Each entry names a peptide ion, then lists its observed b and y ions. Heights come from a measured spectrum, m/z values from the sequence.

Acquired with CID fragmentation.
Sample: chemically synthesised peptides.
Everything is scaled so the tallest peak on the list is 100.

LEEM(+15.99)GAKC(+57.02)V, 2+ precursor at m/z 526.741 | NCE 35
243.134	44	b2
278.117	44	y2
372.177	11	b3
388.186	7	b7 2+
406.212	58	y3
468.202	100	b8 2+
470.199	13	y8 2+
477.249	16	y4
519.212	31	b4
534.270	16	y5
647.271	31	b6
681.306	29	y6
775.365	38	b7
810.348	75	y7
935.396	11	b8
939.391	13	y8

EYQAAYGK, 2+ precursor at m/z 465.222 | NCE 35
204.134	37	y2
293.113	3	b2
319.169	11	y6 2+
367.198	100	y3
421.172	2	b3
438.235	43	y4
509.272	52	y5
563.246	2	b5
637.330	11	y6
726.309	2	b6

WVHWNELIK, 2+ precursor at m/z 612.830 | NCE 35
260.197	2	y2
286.155	4	b2
373.281	3	y3
401.727	5	y6 2+
423.214	22	b3
470.256	100	y7 2+
483.235	5	b7 2+
502.324	3	y4
519.790	10	y8 2+
539.777	9	b8 2+
616.366	1	y5
723.336	2	b5
802.446	29	y6
852.379	4	b6
939.505	42	y7
965.463	7	b7
1038.573	2	y8
1078.547	11	b8

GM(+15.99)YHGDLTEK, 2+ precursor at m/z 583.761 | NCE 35
205.064	13	b2
276.155	9	y2
368.127	9	b3
377.203	15	y3
400.201	34	y7 2+
446.187	2	b8 2+
481.733	59	y8 2+
490.287	63	y4
505.186	29	b4
510.708	4	b9 2+
555.250	12	y9 2+
562.208	10	b5
605.314	9	y5
662.336	100	y6
677.235	51	b6
790.319	15	b7
799.394	66	y7
891.367	11	b8
962.458	38	y8
1020.409	32	b9

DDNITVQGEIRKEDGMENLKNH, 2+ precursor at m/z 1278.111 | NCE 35
398.215	1	y3
511.299	2	y4
625.342	5	y5
658.304	1	b6
754.384	2	y6
885.425	2	y7
942.446	63	y8
949.463	2	y16 2+
972.427	2	b9
998.997	3	y17 2+
1022.966	3	b18 2+
1049.521	6	y18 2+
1057.473	8	y9
1079.508	5	b19 2+
1085.511	9	b10
1106.063	3	y19 2+
1143.555	42	b20 2+
1163.084	57	y20 2+
1186.516	4	y10
1200.577	40	b21 2+
1220.598	50	y21 2+
1241.612	6	b11
1314.611	4	y11
1369.707	8	b12
1470.712	5	y12
1498.750	14	b13
1583.796	6	y13
1613.777	100	b14
1670.798	2	b15
1769.860	5	y15
1801.839	3	b16
1897.918	2	y16
1930.881	9	b17

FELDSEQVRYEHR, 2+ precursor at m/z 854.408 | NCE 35
277.118	2	b2
312.178	23	y2
441.220	2	y3
494.260	9	y7 2+
505.229	2	b4
602.297	100	y9 2+
604.284	8	y4
659.810	3	y10 2+
698.823	1	b11 2+
716.352	40	y11 2+
721.304	8	b6
760.385	1	y5
767.352	3	b12 2+
780.874	2	y12 2+
987.512	2	y7
1104.532	6	b9
1267.595	3	b10
1396.638	48	b11
1533.697	21	b12

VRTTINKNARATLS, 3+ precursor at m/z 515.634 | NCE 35
219.134	3	y2
256.177	3	b2
343.203	3	b6 2+
357.224	4	b3
366.704	2	y7 2+
391.219	2	y4
407.251	6	b7 2+
430.751	10	y8 2+
458.272	14	b4
464.272	27	b8 2+
487.773	12	y9 2+
499.791	6	b9 2+
544.315	2	y10 2+
547.320	8	y5
571.356	37	b5
577.841	9	b10 2+
594.838	1	y11 2+
613.360	6	b11 2+
618.357	30	y6
645.362	4	y12 2+
663.884	20	b12 2+
685.399	34	b6
720.426	100	b13 2+
732.400	60	y7
813.494	14	b7
860.495	5	y8
974.538	2	y9

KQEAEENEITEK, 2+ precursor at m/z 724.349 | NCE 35
257.161	3	b2
276.155	3	y2
358.167	2	b6 2+
367.190	1	y6 2+
377.203	14	y3
386.203	2	b3
457.241	2	b4
479.709	2	b8 2+
490.287	10	y4
496.233	4	y8 2+
531.751	3	y9 2+
586.283	7	b5
596.272	3	y10 2+
619.330	4	y5
651.296	37	b11 2+
660.302	25	y11 2+
715.326	100	b6
733.373	12	y6
829.369	2	b7
862.415	15	y7
958.411	11	b8
991.458	13	y8
1062.495	23	y9
1071.495	15	b9
1172.543	8	b10
1191.538	30	y10
1301.586	19	b11
1319.596	24	y11

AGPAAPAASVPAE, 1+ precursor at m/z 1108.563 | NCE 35
368.193	4	b5
465.246	21	b6
536.283	60	b7
607.320	16	b8
694.352	7	b9
741.378	26	y8
793.420	100	b10
812.415	4	y9
883.452	2	y10
890.473	3	b11
961.510	7	b12
980.505	7	y11

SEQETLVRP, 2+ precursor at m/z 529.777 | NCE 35
217.082	5	b2
242.666	1	y4 2+
272.172	37	y2
345.140	2	b3
371.240	12	y3
421.740	13	y7 2+
472.246	100	b8 2+
474.183	7	b4
484.324	14	y4
486.261	10	y8 2+
575.231	4	b5
585.372	7	y5
688.315	6	b6
714.414	5	y6
787.383	23	b7
842.473	5	y7
943.484	52	b8

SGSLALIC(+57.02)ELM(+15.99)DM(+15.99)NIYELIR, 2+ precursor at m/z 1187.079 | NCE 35
401.287	15	y3
416.214	5	b5
529.298	7	b6
530.330	33	y4
642.382	17	b7
665.312	6	y10 2+
693.393	100	y5
802.413	13	b8
806.477	19	y6
866.391	2	y13 2+
920.520	23	y7
922.933	6	y14 2+
931.455	11	b9
979.475	3	y15 2+
1014.994	10	y16 2+
1044.539	10	b10
1067.555	27	y8
1071.536	5	y17 2+
1115.052	14	y18 2+
1143.562	4	y19 2+
1191.575	3	b11
1306.602	14	b12
1329.618	38	y10
1442.702	24	y11
1453.637	13	b13
1567.680	14	b14
1571.744	30	y12
1680.764	53	b15
1731.775	82	y13
1843.828	11	b16
1844.859	35	y14
1957.943	7	y15
1972.870	19	b17